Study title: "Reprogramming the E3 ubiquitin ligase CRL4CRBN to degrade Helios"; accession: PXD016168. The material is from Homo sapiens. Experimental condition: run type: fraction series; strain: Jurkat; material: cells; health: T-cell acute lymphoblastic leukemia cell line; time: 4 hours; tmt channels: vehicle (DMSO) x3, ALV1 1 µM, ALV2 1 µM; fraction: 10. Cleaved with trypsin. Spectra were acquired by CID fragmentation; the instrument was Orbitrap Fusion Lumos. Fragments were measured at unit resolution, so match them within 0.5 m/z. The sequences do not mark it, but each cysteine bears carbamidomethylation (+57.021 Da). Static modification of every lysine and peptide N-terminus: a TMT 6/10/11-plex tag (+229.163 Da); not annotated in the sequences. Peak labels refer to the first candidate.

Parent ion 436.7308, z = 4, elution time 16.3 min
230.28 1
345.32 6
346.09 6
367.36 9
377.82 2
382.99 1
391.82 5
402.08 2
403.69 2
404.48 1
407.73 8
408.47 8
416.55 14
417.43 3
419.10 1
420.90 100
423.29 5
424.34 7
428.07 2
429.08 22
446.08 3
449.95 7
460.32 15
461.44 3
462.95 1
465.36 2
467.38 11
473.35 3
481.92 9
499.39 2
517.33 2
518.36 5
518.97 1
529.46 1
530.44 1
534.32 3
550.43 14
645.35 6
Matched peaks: 473.35 = y2, 408.47 = y4++, 481.92 = y5++, 550.43 = y6++, 367.36 = y6+++, 429.08 = y8+++, 467.38 = y9+++, 345.32 = b1, 460.32 = b2, 517.33 = b3, 645.35 = b4, 391.82 = b5++, 465.36 = b6++, 461.44 = b2 iso1
Best candidate: DDGQHM(+15.99)WRPK
Estimated confidence: very high
Competing matches: none close
Molecular formula: C70[13C]8H120N20[15N]2O21S; Theoretical neutral mass: 1742.8928 Da; Precursor error: +0.7 ppm; Matched intensity: 39%; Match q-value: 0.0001; Protein: Diacylglycerol kinase alpha (DGKA, P23743); Location: 202-211; Organism: Homo sapiens